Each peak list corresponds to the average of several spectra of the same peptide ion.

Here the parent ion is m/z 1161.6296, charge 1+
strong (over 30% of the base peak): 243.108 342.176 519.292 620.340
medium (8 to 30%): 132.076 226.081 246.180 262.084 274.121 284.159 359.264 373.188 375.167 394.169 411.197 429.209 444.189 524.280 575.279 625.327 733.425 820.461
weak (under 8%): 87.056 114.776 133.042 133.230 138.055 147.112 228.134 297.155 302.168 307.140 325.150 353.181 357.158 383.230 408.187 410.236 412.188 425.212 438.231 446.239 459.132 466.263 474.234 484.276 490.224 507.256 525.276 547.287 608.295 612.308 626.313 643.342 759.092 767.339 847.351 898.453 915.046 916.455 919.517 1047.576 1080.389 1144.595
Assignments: 147.11 = y(1); 246.18 = y(2); 359.26 = y(3); 519.29 = y(4); 620.34 = y(5); 733.43 = y(6); 820.46 = y(7); 919.52 = y(8); 1047.58 = y(9); 243.11 = b(2); 342.18 = b(3); 429.21 = b(4); 643.34 = b(6); 916.46 = b(8); 524.28 = b(5)-H2O; 625.33 = b(6)-H2O; 626.31 = b(6)-NH3; 898.45 = b(8)-H2O; 87.06 = a(1); 1144.60 = parent-NH3; 228.13 = internal QV; 262.08 = internal TC[Carbamidomethyl]; 274.12 = internal C[Carbamidomethyl]L; 284.16 = internal SLT-H2O; 302.17 = internal SLT; 357.16 = internal LTC[Carbamidomethyl]-H2O; 373.19 = internal C[Carbamidomethyl]LV; 375.17 = internal LTC[Carbamidomethyl]; 474.23 = internal TC[Carbamidomethyl]LV; 133.04 = Imm-C(cam); 525.28 = b(5)-H2O iso1
Leading candidate: NQVSLTC[Carbamidomethyl]LVK
P(correct): 0.99
Also possible: none found
PTMs: carbamidomethylation on C7
Elemental formula: C49H88N14O16S
Theoretical neutral mass: 1160.6223 Da
Cleavages seen: 9 of 9

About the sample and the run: MS2 fragmentation method: HCD.